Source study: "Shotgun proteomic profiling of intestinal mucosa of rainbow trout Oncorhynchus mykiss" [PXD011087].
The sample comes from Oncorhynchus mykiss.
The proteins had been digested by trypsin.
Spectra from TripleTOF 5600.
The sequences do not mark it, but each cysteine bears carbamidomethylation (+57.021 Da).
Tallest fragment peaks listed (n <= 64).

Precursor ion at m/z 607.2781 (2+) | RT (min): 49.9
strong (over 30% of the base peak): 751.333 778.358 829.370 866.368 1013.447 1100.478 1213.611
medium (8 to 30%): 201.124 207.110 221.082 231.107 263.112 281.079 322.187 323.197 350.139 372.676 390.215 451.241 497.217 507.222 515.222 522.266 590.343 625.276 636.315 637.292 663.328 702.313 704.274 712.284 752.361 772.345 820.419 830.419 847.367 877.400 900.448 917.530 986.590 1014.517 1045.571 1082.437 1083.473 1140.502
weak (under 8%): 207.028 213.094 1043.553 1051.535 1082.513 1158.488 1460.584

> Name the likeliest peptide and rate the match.
ISFDDNAEFR [very strong, 99%]

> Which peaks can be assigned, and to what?
201.12 [b_2], 322.19 [y_2], 507.22 [y_8++], 522.27 [y_4], 636.32 [y_5], 751.33 [y_6], 866.37 [y_7], 1013.45 [y_8], 1082.44 [y_9-H2O], 1100.48 [y_9]